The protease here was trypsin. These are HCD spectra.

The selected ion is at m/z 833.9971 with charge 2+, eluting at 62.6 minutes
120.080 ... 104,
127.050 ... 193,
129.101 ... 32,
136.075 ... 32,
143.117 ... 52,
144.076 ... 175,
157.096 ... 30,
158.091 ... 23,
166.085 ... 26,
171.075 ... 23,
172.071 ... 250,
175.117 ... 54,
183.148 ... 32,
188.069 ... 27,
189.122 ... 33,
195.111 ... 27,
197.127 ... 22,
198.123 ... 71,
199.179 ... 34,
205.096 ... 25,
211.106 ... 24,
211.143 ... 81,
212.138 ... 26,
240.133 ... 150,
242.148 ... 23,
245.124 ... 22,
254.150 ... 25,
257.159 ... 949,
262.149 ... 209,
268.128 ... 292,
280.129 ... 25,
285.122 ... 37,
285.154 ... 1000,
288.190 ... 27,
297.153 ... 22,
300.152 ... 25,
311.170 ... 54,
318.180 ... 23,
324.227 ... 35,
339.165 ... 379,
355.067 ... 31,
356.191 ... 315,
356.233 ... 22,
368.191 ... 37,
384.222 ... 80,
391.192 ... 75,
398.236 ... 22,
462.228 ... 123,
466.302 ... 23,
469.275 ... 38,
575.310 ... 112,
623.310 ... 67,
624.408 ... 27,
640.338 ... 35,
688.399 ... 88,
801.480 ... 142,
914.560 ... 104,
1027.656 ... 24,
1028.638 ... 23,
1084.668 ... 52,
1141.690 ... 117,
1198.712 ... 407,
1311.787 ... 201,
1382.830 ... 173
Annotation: 175.117 = y1; 262.149 = y2; 391.192 = y3; 462.228 = y4; 575.310 = y5; 688.399 = y6; 801.480 = y7; 914.560 = y8; 1027.656 = y9; 1084.668 = y10; 1141.690 = y11; 1198.712 = y12; 1311.787 = y13; 1382.830 = y14; 172.071 = b1; 285.154 = b2; 356.191 = b3; 469.275 = b4; 640.338 = b7; 158.091 = y1-NH3; 245.124 = y2-NH3; 268.128 = b2-NH3; 339.165 = b3-NH3; 623.310 = b7-NH3; 144.076 = a1; 257.159 = a2; 242.148 = internal-ALG
Likeliest peptide: [Carbamidomethyl]-NLALGGGLLLLLAESR [moderate, 75%]